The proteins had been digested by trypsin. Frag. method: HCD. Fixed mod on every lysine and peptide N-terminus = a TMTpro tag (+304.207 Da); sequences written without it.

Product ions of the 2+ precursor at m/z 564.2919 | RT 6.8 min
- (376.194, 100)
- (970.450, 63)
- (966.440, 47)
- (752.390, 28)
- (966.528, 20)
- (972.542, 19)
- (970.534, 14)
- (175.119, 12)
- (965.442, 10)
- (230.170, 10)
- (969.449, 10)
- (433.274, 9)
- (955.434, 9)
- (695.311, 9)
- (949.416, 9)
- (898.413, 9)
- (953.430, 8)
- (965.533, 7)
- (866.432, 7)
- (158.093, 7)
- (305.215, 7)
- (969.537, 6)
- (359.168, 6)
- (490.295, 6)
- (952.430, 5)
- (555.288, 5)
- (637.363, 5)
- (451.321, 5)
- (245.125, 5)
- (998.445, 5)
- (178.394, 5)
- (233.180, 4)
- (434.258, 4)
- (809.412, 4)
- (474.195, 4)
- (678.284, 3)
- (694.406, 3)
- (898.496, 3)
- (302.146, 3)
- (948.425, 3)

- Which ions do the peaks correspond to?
  175.119 [y1], 376.194 [y4], 695.311 [y7], 433.274 [b1], 490.295 [b2], 637.363 [b3], 752.390 [b4], 809.412 [b5], 866.432 [b6], 158.093 [y1-NH3], 245.125 [y2-NH3], 302.146 [y3-NH3], 359.168 [y4-NH3], 474.195 [y5-NH3], 678.284 [y7-NH3], 555.288 [precursor-H2O++], 305.215 [whole tag]

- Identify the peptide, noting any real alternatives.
  QGFN[+0.9840]GGSR
ID confidence: firm